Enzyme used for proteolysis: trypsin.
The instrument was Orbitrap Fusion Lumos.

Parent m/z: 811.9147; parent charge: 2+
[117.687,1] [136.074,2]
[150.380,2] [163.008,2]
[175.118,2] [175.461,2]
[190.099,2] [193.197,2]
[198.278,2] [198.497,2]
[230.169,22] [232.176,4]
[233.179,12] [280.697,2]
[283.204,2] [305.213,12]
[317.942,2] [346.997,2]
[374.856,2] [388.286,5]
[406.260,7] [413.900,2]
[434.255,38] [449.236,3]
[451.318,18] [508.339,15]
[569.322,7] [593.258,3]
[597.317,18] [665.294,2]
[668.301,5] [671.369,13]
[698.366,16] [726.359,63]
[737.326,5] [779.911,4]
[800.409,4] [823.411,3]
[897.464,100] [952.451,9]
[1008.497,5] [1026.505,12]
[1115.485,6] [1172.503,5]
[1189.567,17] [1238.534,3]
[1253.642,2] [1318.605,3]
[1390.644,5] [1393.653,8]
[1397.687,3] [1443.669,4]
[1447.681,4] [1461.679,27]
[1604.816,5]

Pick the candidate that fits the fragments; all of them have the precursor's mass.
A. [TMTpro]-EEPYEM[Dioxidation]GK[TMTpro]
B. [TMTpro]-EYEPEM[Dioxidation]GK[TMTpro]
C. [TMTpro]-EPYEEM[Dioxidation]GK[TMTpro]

Option B. b and y ions matched: 10 for A, 15 for B and 10 for C.

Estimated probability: 90%
Explained peaks:
y1+ +K[TMTpro]	451.318
y2+ +G	508.339
y3+ +M[Dioxidation]	671.369
y4+ +E	800.409
y5+ +P	897.464
y5++	449.236
y6+ +E	1026.505
y7+ +Y	1189.567
b1+ +[TMTpro]-E	434.255
b2+ +Y	597.317
b3+ +E	726.359
b4+ +P	823.411
b5+ +E	952.451
b6+ +M[Dioxidation]	1115.485
b7+ +G	1172.503
y6-H2O+	1008.497
a1+	406.260
a2+	569.322
a3+	698.366
Imm-Y	136.074
whole tag	305.213